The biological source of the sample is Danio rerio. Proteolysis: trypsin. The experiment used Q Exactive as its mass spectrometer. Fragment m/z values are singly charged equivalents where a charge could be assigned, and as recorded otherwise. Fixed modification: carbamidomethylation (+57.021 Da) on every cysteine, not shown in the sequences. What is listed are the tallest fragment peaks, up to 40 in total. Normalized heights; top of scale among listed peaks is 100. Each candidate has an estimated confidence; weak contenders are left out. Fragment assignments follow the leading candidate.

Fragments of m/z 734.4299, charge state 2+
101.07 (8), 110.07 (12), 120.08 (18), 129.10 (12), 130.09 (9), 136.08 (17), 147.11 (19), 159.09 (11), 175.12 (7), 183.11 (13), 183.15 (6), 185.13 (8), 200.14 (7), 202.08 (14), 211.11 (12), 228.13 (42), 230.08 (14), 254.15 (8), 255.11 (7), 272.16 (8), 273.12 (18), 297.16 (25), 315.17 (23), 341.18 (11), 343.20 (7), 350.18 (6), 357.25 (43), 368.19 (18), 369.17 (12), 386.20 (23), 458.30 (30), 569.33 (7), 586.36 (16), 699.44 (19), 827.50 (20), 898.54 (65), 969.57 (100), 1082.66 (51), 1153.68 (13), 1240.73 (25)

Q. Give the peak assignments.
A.
- 147.11: y1
- 357.25: y3
- 458.30: y4
- 586.36: y5
- 699.44: y6
- 827.50: y7
- 898.54: y8
- 969.57: y9
- 1082.66: y10
- 1240.73: y12
- 228.13: b2
- 315.17: b3
- 386.20: b4
- 129.10: y1-H2O
- 130.09: y1-NH3
- 569.33: y5-NH3
- 211.11: b2-NH3
- 297.16: b3-H2O
- 368.19: b4-H2O
- 369.17: b4-NH3
- 200.14: a2
- 185.13: int. AL
- 202.08: int. NS
- 254.15: int. SAL-H2O
- 255.11: int. NSA-H2O
- 272.16: int. SAL
- 273.12: int. NSA
- 343.20: int. LQT
- 101.07: imm. Q

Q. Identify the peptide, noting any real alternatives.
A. LNSALAAQLQTPIK (99%)

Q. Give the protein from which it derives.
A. Vitellogenin 2 (vtg2, Q1MTC4), residues 95 to 108.

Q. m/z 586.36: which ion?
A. Peak at m/z 586.36, assigned y5: the last 5 residues (QTPIK), charge 1+.